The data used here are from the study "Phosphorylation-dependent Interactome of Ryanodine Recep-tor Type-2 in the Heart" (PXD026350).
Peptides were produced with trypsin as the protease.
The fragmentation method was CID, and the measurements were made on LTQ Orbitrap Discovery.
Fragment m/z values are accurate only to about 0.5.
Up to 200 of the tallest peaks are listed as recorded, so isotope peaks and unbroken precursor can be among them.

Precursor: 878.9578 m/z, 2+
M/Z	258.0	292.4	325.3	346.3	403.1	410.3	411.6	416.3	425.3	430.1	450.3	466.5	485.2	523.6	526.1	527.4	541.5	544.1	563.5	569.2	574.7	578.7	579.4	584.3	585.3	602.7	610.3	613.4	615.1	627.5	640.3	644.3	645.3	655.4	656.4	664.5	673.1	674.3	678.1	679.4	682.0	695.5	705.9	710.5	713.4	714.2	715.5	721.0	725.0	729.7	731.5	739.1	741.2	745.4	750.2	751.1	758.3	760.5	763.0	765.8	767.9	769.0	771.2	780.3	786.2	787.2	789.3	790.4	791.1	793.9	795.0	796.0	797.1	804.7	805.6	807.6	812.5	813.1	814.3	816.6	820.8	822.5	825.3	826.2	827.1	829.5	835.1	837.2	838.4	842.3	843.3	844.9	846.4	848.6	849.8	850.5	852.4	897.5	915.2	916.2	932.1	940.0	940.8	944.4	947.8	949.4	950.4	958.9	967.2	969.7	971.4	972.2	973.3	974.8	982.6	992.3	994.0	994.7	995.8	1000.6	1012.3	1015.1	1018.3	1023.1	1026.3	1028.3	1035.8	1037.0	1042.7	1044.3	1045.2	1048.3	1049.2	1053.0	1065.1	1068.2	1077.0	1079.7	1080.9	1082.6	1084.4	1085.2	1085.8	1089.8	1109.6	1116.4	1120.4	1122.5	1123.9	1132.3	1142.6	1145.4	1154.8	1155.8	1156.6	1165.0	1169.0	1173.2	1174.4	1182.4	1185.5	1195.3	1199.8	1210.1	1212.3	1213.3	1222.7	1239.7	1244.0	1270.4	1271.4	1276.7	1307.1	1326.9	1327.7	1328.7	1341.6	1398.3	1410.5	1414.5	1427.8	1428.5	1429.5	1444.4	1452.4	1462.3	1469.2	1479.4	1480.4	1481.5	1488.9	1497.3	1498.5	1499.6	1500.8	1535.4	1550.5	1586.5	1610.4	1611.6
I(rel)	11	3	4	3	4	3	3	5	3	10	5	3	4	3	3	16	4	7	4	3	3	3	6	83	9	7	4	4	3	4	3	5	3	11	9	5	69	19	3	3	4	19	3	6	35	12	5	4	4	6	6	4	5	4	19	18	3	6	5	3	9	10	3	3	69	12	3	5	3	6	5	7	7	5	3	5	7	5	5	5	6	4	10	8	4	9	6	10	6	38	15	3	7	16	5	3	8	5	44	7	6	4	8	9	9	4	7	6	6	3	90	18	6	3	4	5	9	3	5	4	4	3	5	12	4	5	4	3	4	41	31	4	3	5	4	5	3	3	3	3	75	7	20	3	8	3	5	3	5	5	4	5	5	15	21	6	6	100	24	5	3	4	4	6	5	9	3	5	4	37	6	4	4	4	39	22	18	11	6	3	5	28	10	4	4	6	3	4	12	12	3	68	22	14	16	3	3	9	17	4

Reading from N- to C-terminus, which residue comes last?
K (lysine).

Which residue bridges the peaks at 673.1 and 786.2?
For a gap of 113.1, the match is leucine or isoleucine (L/I), with residue mass 113.1.

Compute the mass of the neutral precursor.
By the relation M = (m/z − 1.00728) × 2, M is 1755.901 Da.

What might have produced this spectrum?
(+57.02)-ISATGGEIEEEPAGVLK
Certainty: very likely, 85%

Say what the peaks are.
1173.2 [b11], 971.4 [y9], 584.3 [y6], 1084.4 [y10], 673.1 [b7], 786.2 [b8], 1497.3 [b15], 915.2 [b9], 1044.3 [b10], 1327.7 [y13], 842.3 [y8], 1270.4 [y12 or b12], 713.4 [y7], 1045.2 [b10 13C], 1428.5 [y14], 1498.5 [b15 13C], 1328.7 [y13 13C], 750.2 [y15^2], 1341.6 [b13], 972.2 [y9 13C], 1610.4 [b16], 843.3 [y8 13C], 787.2 [b8 13C], 1398.3 [b14], 258.0 [b2], 430.1 [b4], 825.3 [y8-17], 1429.5 [y14 13C], 1586.5 [y16], 1213.3 [y11], 585.3 [y6 13C], 544.1 [b6], 916.2 [b9 13C], 1410.5 [y14-18], 1611.6 [b16 13C], 1026.3 [b10-18], 526.1 [b6-18]

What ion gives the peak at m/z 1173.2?
The ion observed at m/z 1173.2 is b11. It represents the first 11 residues (ISATGGEIEEE), charge 1+.

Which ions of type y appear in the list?
y6, y7, y8, y9, y10, y11, y13, y14, y15 and y16.